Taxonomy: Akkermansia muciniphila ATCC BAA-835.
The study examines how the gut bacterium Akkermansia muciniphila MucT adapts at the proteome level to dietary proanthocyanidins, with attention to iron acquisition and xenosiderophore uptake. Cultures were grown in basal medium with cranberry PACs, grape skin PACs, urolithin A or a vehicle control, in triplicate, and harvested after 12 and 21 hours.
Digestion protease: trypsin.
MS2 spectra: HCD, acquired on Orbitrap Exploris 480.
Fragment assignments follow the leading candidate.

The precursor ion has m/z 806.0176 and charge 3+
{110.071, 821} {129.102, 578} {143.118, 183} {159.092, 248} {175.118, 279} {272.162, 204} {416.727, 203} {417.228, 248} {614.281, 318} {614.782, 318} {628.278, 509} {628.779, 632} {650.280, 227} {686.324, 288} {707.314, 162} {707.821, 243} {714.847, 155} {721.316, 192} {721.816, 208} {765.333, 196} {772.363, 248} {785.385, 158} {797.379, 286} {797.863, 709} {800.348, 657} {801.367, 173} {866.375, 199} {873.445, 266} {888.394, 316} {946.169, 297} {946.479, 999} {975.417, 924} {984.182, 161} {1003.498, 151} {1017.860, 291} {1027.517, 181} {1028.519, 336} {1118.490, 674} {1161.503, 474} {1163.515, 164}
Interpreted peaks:
110.071: imm(H)
159.092: imm(W)
175.118: y1
628.278: b12++
628.779: b12++ isotope
686.324: y5
721.316: b13++
721.816: b13++ isotope
785.385: b8
800.348: precursor-NH3+++
888.394: y7
975.417: y8
1118.490: b11
1161.503: y9
ID: SGRGQEGLSMDHWSSDSYFNR
Posterior probability: 90%
Modified residues: none
Calculated mass: 2415.0298 Da
Precursor error: +0.5 ppm
Bonds covered: 7 of 20
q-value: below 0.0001
Source protein: Uncharacterized protein (Amuc_1149, B2UR90)
Residues: 64-84
Taxon: Akkermansia muciniphila